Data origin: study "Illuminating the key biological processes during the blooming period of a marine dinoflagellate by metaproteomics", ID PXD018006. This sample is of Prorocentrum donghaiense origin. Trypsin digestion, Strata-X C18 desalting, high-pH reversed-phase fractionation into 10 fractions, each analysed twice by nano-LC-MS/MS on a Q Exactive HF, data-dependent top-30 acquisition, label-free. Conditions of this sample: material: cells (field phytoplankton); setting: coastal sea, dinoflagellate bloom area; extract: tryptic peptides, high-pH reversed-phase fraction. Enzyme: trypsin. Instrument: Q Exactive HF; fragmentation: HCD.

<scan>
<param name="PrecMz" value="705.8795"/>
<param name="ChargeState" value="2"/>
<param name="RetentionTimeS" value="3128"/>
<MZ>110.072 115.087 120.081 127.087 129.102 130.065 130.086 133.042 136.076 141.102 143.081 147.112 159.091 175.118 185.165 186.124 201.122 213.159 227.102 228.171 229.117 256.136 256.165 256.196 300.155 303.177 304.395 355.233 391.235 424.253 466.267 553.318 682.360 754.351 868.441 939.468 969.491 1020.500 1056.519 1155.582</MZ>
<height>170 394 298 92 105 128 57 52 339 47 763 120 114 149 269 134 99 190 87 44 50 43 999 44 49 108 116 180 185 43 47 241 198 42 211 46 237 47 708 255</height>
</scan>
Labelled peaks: immonium H (110.07); a1 (115.09); b1 (143.08); immonium W (159.09); y1 (175.12); internal LV-CO (185.17); internal LV (213.16); a2 (228.17); b2 (256.17); y2 (303.18); b3 (355.23); b4-H2O (424.25); y4 (553.32); y5 (682.36); y6 (868.44); y7 (969.49); y8 (1056.52); y9 (1155.58)
ID: (carb)-VLVSTWEHIQR - 90%
Chemical formula: C63H99N19O18; Cleavages seen: 9 of 10; Order not shown by the fragments: H8-I9